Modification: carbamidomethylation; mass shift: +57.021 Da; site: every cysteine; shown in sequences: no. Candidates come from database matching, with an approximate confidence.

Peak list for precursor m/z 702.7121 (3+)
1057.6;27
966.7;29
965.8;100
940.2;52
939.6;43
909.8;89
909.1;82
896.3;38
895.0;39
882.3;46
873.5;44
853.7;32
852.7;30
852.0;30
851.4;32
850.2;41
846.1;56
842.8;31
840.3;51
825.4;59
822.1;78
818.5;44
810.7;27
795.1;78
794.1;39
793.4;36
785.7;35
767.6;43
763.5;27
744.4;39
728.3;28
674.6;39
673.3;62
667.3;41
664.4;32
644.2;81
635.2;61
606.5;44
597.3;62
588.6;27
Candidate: DIDGSKAYAKALEQRGIISA (99%)
Mods: none
Chemical formula: C91H152N26O31
Bonds covered: 9 of 19
Protein match: Probable argininosuccinate lyase (argx, P50514)
Residues: 37-56
Protein's organism: Schizosaccharomyces pombe
Measured neutral mass: 2105.114 Da
Residues the ladder does not order: D1-I2, S5-K10, A11-L12, Q14-G16, S19-A20
Peak assignments:
mz,ion
588.6,y17^3
744.4,y7
852.7,b16^2
853.7,y16^2
873.5,y8
882.3,y17^2
909.1,b17^2
939.6,y18^2
965.8,b18^2
1057.6,y10

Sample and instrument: The biological source of the sample is Schizosaccharomyces pombe OY26. Sample details: strain: oy26; material: whole cell lysate; extract: in-gel digest with AspN. Proteins were proteolysed with Asp-N. Fragmentation: CID; instrument: LTQ Orbitrap Elite. Fragments were measured at unit resolution, so match them within 0.5 m/z.